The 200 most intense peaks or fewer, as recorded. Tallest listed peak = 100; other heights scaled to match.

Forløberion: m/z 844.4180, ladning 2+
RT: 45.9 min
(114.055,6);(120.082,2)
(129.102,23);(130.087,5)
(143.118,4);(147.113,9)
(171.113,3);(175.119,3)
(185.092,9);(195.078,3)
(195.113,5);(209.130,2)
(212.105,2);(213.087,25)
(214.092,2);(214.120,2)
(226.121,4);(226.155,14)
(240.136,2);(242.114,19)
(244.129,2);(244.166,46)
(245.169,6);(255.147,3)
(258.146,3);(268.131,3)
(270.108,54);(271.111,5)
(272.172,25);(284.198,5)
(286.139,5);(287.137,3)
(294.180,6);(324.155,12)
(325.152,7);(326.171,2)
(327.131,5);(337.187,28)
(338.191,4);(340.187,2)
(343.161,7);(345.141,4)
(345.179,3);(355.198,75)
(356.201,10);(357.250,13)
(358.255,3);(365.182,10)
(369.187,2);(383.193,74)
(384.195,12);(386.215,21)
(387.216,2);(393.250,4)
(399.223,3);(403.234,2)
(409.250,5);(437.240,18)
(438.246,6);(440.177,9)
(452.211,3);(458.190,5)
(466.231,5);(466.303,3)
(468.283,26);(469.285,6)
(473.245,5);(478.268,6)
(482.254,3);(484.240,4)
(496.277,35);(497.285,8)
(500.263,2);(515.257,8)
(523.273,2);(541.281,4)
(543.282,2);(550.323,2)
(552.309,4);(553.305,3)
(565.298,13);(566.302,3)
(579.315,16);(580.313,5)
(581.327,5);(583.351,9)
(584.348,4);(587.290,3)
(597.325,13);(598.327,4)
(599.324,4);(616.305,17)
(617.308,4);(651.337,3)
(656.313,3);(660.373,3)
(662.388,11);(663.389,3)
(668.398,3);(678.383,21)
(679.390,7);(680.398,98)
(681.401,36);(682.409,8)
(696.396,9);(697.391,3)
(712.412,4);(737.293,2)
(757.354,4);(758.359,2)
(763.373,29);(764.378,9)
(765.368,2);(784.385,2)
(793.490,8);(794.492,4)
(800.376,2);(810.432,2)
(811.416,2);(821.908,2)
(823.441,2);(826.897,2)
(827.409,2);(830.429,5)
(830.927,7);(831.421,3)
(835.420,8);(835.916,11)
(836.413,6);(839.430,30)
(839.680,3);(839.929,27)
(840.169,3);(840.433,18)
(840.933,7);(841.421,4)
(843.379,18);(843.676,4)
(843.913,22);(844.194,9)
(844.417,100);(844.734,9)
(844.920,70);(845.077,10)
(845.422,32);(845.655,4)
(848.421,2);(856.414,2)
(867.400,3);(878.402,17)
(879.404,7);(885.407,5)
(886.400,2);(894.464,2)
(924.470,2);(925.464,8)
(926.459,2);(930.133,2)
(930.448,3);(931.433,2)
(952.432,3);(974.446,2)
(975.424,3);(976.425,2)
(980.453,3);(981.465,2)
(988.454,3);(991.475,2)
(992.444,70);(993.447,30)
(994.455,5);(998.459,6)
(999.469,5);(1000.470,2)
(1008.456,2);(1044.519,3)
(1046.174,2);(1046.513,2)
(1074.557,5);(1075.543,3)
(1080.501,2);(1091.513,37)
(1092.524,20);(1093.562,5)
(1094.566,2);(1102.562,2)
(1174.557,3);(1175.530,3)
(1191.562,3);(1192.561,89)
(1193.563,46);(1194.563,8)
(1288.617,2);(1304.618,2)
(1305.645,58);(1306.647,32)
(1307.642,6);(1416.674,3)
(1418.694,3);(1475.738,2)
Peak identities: y(1) = 175.119, y(2) = 272.172, y(3) = 386.215, y(4) = 515.257, y(5) = 616.305, y(6) = 763.373, y(7) = 878.402, y(8) = 992.444, y(9) = 1091.513, y(10) = 1192.561, y(11) = 1305.645, y(13) = 1475.738, b(2) = 213.087, b(3) = 270.108, b(4) = 383.193, b(5) = 496.277, b(6) = 597.325, b(7) = 696.396, b(8) = 810.432, b(9) = 925.464, b(13) = 1416.674, y(2)-NH3 = 255.147, y(3)-NH3 = 369.187, y(8)-NH3 = 975.424, y(10)-H2O = 1174.557, y(10)-NH3 = 1175.530, y(11)-NH3 = 1288.617, b(2)-H2O = 195.078, b(4)-H2O = 365.182, b(5)-H2O = 478.268, b(6)-H2O = 579.315, b(7)-H2O = 678.383, a(2) = 185.092, a(3) = 242.114, a(4) = 355.198, a(5) = 468.283, a(7) = 668.398, precursor-H2O 2+ = 835.420, precursor 2+ = 844.417, GL-CO internal = 143.118, GL internal = 171.113, NP internal = 212.105, VN internal = 214.120, GLI internal = 284.198, DGL internal = 286.139, TQ[Deamidated]N-H2O internal = 327.131, TQ[Deamidated]N internal = 345.141, DGLI internal = 399.223, imm F = 120.082, b(2) 13C = 214.092, b(3) 13C = 271.111, a(4) 13C = 356.201, b(4) 13C = 384.195, y(3) 13C = 387.216, a(5) 13C = 469.285, b(5) 13C = 497.285, b(6)-H2O 13C = 580.313, b(6) 13C = 598.327, y(5) 13C = 617.308, b(7)-H2O 13C = 679.390, y(6) 13C = 764.378, precursor-H2O 2+ 13C = 835.916, precursor-H2O 2+ 13C2 = 836.413, precursor 2+ 13C = 844.920, precursor 2+ 13C2 = 845.422, y(7) 13C = 879.404, y(8)-NH3 13C = 976.425, y(8) 13C = 993.447, y(8) 13C2 = 994.455, y(9) 13C = 1092.524, y(10) 13C = 1193.563, y(10) 13C2 = 1194.563, y(11) 13C = 1306.647, y(11) 13C2 = 1307.642
Hits: {"PDGLITVNDFTQ[Deamidated]NPR": 0.50, "PDGIITVNDFTQ[Deamidated]NPR": 0.50}
The sequence fits with Ile and with Leu.

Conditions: The sample was obtained from Homo sapiens. Frag. method: HCD.